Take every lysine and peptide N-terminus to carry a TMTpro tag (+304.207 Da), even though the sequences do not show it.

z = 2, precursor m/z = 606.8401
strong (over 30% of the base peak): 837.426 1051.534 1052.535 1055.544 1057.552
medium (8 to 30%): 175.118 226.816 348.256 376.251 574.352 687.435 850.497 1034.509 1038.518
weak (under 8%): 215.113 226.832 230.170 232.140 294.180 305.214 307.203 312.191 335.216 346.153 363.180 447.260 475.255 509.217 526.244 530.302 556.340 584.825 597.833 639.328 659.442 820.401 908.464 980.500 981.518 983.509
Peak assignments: 175.12 is y1 +R, 232.14 is y2 +G, 363.18 is y3 +M, 526.24 is y4 +Y, 639.33 is y5 +I, 837.43 is y7 +PT, 376.25 is b1 +A, 574.35 is b3 +PT, 687.44 is b4 +I, 850.50 is b5 +Y, 215.11 is y2-NH3, 346.15 is y3-NH3, 509.22 is y4-NH3, 820.40 is y7-NH3, 556.34 is b3-H2O, 348.26 is a1, 659.44 is a4, 597.83 is precursor-H2O++, 294.18 is int. PTI-H2O, 312.19 is int. PTI, 475.26 is int. PTIY, 305.21 is cleaved tag
Shortlist:
  APTIYMGR (99%)
PTMs: only the fixed ones | Formula: C48[13C]7H90N12[15N]2O14S | Precursor mass error: -0.1 ppm | Share of listed intensity explained: 35% | Species: Bdellovibrio bacteriovorus | Neutral mass: 1211.666 Da | Stretches of unproven order: P2-T3

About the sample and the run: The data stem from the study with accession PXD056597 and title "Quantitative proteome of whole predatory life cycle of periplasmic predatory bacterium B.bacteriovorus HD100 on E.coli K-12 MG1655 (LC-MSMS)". Derived from Bdellovibrio bacteriovorus HD100. Conditions of this sample: strain: HD100 and K-12 MG1655; material: cell pellet; genotype: wild type; medium: Ca/HEPES buffer. The peptides result from digestion with trypsin. The instrument used was Orbitrap Fusion Lumos.